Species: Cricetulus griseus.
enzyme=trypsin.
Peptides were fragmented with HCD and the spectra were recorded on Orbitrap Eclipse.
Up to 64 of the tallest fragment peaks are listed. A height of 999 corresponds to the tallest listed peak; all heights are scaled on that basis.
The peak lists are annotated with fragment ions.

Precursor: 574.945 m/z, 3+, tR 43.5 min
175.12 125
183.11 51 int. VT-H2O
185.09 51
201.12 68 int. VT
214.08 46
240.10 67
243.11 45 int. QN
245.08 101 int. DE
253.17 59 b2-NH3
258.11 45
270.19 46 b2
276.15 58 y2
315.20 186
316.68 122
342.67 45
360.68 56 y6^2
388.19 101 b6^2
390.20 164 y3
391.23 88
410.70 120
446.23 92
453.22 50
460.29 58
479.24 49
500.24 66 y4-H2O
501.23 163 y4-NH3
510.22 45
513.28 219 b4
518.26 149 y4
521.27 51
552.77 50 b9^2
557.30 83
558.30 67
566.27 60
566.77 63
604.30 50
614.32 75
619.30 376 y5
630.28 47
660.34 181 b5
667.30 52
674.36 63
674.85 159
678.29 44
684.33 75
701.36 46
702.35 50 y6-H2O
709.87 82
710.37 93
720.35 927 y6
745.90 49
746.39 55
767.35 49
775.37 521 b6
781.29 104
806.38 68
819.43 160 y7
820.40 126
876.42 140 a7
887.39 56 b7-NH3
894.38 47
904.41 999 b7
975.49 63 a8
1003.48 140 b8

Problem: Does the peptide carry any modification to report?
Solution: No, none to report.

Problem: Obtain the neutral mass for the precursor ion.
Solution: Neutral mass: 1721.813 Da; formula: (m/z − 1.00728) × 3.

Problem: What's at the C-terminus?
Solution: That is lysine (K).

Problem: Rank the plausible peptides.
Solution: LRQDFDEVTTQNEK
Reliability: 99%

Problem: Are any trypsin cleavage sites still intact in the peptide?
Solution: Missed cleavage count: 1; located after R2.